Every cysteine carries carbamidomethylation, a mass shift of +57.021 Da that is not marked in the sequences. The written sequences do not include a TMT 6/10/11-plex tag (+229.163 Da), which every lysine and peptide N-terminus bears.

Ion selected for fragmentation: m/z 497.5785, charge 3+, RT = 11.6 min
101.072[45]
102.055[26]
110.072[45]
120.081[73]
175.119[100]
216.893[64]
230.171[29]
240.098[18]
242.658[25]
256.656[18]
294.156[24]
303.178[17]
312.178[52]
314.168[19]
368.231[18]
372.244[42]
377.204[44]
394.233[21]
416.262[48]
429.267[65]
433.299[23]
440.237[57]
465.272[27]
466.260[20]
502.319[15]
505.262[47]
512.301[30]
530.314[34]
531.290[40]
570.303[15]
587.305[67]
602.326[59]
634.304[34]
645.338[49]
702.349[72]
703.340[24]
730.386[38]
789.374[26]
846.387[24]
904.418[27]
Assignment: AAGTDGSDFQHR [very strong]
Mods: only the fixed ones
Calculated mass: 1489.7113 Da
Precursor error: +1.6 ppm
Share of listed intensity explained: 51%
Cleavages seen: 8 of 11
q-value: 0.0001
Protein match: Protein jagunal homolog 1 (Jagn1, Q4KM64)
Protein positions: 9-20
Organism: Rattus norvegicus
Observed mass: 1489.714 Da
Residues whose order the peaks leave open: A1-A2, G6-D8
Marked peaks:
mz,ion
101.07,Q immonium
110.07,H immonium
120.08,F immonium
175.12,y1+
230.17,intact tag
294.16,y4++
312.18,y2+
372.24,b2+
429.27,b3+
440.24,y3+
502.32,a4+
512.30,b4-H2O+
530.31,b4+
587.31,y4+
645.34,b5+
846.39,y7+
904.42,b8+

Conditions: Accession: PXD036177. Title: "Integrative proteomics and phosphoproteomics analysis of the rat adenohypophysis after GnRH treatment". Organism of origin: Rattus norvegicus. Experimental condition: material: adenohypophysis; multiplexed conditions: negative control and GnRH (gonadorelin) treated. The peptides result from digestion with trypsin. Instrument: Q Exactive HF, HCD.